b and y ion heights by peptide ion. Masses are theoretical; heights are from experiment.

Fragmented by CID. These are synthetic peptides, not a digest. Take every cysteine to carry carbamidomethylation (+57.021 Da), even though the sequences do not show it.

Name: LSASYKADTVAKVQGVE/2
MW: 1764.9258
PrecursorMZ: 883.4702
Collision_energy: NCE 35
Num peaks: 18
432.209 8 y4
659.372 15 y6
721.388 8 b7
730.409 23 y7
731.899 23 b14++
760.409 8 b15++
783.412 15 y15++
809.944 100 b16++
829.478 8 y8
836.415 23 b8
930.525 15 y9
1036.531 31 b10
1045.552 15 y10
1107.568 23 b11
1116.589 23 y11
1235.663 15 b12
1244.684 15 y12
1334.731 23 b13

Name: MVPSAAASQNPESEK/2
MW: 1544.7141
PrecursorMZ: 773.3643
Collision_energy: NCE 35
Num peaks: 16
486.238 1 b5
557.275 3 b6
589.283 5 y5
628.312 5 b7
658.310 100 y13++
703.326 6 y6
715.344 2 b8
831.384 3 y7
843.403 3 b9
918.416 8 y8
957.446 4 b10
989.453 6 y9
1060.491 5 y10
1183.541 1 b12
1315.612 4 y13
1399.616 1 b14

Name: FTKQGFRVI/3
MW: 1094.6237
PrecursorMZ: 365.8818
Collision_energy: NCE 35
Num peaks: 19
132.102 3 y1
231.170 2 y2
249.123 8 b2
253.142 2 b4++
267.674 4 y4++
281.653 2 b5++
296.184 2 y5++
355.187 1 b6++
360.214 47 y6++
377.218 3 b3
387.271 8 y3
424.261 44 y7++
433.238 4 b7++
474.785 100 y8++
482.772 13 b8++
505.277 1 b4
534.340 5 y4
591.361 9 y5
719.420 6 y6

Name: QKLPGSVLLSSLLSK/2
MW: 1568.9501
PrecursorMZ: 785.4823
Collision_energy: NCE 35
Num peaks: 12
370.245 24 b3
600.864 8 y12++
634.377 8 y6
657.406 16 y13++
710.420 4 b7
712.430 8 b14++
721.453 8 y14++
747.461 8 y7
860.545 8 y8
959.614 8 y9
1200.720 100 y12
1313.804 20 y13

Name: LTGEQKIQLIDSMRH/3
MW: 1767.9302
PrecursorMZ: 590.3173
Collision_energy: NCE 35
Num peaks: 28
215.139 5 b2
312.178 1 y2
323.142 2 y5++
379.684 4 y6++
401.203 2 b4
436.226 4 y7++
443.218 4 y3
449.753 6 b8++
500.256 3 y8++
506.295 10 b9++
529.262 4 b5
530.250 12 y4
556.798 5 y9++
562.837 12 b10++
620.351 6 b11++
645.277 34 y5
657.357 2 b6
663.867 2 b12++
684.874 11 y11++
749.396 4 y12++
758.361 14 y6
770.441 5 b7
777.906 100 y13++
807.438 28 b14++
828.430 23 y14++
871.445 7 y7
898.499 5 b8
1011.583 8 b9

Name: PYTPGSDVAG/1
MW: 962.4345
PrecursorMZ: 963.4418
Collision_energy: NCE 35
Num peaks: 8
362.171 2 b3
516.245 2 b5
602.278 100 y7
603.277 7 b6
703.326 42 y8
718.304 16 b7
817.373 24 b8
888.410 28 b9

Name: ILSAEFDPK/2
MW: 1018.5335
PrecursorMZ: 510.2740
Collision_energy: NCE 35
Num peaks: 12
227.175 23 b2
244.166 28 y2
314.207 3 b3
359.193 2 y3
397.190 1 y7++
453.732 1 y8++
635.304 6 y5
661.356 2 b6
706.341 6 y6
776.383 34 b7
793.373 100 y7
906.457 3 y8